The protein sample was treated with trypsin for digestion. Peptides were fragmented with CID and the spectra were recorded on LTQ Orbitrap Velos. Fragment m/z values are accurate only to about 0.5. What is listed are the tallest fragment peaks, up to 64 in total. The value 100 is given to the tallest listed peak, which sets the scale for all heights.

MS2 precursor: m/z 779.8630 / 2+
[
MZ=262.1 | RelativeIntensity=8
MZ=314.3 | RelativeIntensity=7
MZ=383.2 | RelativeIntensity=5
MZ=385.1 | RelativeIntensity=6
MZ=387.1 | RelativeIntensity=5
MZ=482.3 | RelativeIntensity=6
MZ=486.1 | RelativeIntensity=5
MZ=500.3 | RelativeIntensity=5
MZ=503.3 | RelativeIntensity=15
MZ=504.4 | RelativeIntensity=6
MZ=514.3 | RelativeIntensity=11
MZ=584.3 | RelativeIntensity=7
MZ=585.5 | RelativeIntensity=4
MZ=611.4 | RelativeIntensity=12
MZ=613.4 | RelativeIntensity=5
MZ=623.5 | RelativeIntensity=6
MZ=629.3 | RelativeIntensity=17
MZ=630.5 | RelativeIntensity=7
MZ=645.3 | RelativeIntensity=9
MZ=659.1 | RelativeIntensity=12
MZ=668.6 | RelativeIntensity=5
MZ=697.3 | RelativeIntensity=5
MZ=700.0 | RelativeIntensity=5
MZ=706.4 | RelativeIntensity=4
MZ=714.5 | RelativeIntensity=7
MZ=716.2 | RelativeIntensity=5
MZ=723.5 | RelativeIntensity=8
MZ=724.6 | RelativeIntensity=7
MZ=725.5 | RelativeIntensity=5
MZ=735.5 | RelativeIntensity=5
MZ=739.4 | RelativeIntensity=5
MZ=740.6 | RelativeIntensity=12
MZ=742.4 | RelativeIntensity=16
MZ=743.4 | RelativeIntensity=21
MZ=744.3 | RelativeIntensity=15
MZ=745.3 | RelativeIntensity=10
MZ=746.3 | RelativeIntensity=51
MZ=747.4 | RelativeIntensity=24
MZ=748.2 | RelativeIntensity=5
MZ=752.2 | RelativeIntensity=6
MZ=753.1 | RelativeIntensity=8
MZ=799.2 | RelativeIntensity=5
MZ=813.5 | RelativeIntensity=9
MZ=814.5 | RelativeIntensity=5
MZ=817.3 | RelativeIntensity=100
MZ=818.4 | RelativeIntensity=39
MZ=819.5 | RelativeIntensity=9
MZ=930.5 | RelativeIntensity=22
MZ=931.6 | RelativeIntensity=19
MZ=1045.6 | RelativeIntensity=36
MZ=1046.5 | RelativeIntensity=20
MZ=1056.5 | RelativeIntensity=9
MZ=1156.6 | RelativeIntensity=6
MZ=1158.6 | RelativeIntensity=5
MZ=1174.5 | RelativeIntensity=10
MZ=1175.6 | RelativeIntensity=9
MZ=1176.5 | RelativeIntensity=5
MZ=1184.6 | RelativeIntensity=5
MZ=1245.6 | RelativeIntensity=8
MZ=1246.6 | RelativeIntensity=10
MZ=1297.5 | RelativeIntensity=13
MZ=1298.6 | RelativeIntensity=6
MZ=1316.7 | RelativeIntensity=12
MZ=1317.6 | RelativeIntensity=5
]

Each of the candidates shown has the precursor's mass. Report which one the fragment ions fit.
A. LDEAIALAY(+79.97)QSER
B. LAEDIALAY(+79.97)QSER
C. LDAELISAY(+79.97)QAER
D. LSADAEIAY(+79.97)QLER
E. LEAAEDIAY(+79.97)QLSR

Selected: E, LEAAEDIAY(+79.97)QLSR. Matched b and y ions by option: 2 for A, 5 for B, 9 for C, 3 for D and 21 for E.

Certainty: very strong
Labelled peaks: 262.1 y2, 314.3 b3, 503.3 y4, 504.4 y4 iso1, 514.3 b5, 611.4 b6-H2O, 623.5 y10++, 629.3 b6, 630.5 b6 iso1, 659.1 y11++, 723.5 y12++, 742.4 b7, 746.3 y5, 747.4 y5 iso1, 813.5 b8, 814.5 b8 iso1, 817.3 y6, 818.4 y6 iso1, 930.5 y7, 1045.6 y8, 1046.5 y8 iso1, 1056.5 b9, 1174.5 y9, 1175.6 y9 iso1, 1184.6 b10, 1245.6 y10, 1297.5 b11, 1316.7 y11, 1317.6 y11 iso1